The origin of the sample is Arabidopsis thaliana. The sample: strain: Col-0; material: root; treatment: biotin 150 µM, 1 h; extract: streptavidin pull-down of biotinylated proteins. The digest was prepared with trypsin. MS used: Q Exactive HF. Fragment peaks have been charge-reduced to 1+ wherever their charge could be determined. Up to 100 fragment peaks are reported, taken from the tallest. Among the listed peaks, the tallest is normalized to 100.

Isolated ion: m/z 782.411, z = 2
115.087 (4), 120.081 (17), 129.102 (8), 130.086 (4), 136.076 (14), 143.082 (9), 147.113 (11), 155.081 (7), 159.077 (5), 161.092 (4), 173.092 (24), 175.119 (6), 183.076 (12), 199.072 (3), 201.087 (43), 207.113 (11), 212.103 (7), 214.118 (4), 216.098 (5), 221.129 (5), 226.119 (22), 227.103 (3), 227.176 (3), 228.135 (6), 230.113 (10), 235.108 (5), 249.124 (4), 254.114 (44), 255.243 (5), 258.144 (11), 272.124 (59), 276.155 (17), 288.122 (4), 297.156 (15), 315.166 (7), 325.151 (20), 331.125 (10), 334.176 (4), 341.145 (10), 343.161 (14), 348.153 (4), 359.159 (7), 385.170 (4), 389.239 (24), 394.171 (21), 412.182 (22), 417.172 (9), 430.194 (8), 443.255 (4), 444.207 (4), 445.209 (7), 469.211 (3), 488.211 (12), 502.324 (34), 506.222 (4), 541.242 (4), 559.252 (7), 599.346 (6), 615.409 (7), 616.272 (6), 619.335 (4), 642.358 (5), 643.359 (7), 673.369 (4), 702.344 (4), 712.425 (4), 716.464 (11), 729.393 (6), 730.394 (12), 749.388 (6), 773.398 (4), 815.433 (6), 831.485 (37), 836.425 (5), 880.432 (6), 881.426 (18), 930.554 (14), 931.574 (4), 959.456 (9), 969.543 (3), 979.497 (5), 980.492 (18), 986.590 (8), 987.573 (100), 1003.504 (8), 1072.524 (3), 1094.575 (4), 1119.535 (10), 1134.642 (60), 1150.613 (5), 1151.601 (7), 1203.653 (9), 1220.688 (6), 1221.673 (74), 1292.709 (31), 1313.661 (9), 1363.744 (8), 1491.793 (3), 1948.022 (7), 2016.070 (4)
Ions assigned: 147.113 (y(1) +K), 276.155 (y(2) +E), 389.239 (y(3) +L), 502.324 (y(4) +L), 615.409 (y(5) +I), 831.485 (y(7) +N[Deamidated]T), 930.554 (y(8) +V), 987.573 (y(9) +G), 1134.642 (y(10) +F), 1221.673 (y(11) +S), 1292.709 (y(12) +A), 1363.744 (y(13) +A), 201.087 (b(2) +EA), 272.124 (b(3) +A), 343.161 (b(4) +A), 430.194 (b(5) +S), 129.102 (y(1)-18), 130.086 (y(1)-17), 258.144 (y(2)-18), 1203.653 (y(11)-18), 673.369 (y(13)-18^2+), 183.076 (b(2)-18), 254.114 (b(3)-18), 325.151 (b(4)-18), 412.182 (b(5)-18), 559.252 (b(6)-18), 616.272 (b(7)-18), 173.092 (a(2)), 315.166 (a(4)), 115.087 (int. AA-28), 143.082 (int. AA), 159.077 (int. AS), 207.113 (int. SF-28), 212.103 (int. AAS-18), 214.118 (int. AAA), 227.176 (int. IL), 230.113 (int. AAS), 235.108 (int. SF), 120.081 (imm(F))
Best match: EAAASFGVN[Deamidated]TILLEK (confidence 0.99)
Modified residues: deamidation on N9
Elemental formula: C70H114N16O24
Intensity explained: 65%
Bond coverage: 12 of 14
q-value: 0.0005
Observed mass: 1562.807 Da